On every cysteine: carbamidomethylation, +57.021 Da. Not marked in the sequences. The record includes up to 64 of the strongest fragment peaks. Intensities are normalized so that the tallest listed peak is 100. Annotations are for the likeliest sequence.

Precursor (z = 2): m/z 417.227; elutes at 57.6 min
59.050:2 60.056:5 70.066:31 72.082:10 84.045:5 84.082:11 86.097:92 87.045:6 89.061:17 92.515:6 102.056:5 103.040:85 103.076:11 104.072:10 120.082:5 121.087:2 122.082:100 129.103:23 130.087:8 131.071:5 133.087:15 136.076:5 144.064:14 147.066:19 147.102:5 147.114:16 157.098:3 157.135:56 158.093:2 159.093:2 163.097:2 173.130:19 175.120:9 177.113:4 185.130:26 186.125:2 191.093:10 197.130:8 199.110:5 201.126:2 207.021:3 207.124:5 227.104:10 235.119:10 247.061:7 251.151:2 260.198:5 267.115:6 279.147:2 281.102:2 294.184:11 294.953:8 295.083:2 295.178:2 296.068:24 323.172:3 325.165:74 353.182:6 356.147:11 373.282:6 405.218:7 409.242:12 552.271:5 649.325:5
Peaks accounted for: 147.114 y1, 294.184 y2, 552.271 y4, 649.325 y5, 325.165 y5++, 185.130 b2, 129.103 y1-H2O, 130.087 y1-NH3, 405.218 y3-H2O, 157.135 a2, 356.147 internal-PEE, 70.066 imm. P, 84.045 imm. E-H2O, 84.082 imm. K-NH3, 86.097 imm. L/I, 102.056 imm. E, 120.082 imm. F
Proposed sequence: LAPEEFK (fairly confident)
Elemental formula: C39H60N8O12
Share of listed intensity explained: 44%
Backbone bonds with an ion: 4 of 6
Precursor neutral mass: 832.439 Da
Residues the ladder does not order: L1-A2

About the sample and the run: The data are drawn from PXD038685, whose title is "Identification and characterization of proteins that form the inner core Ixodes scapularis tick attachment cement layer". Organisms in this study: Ixodes scapularis and Oryctolagus cuniculus. The sample: extract: urea protein extract, trypsin digest. Proteins were cut into peptides with trypsin. Recorded on Q Exactive HF.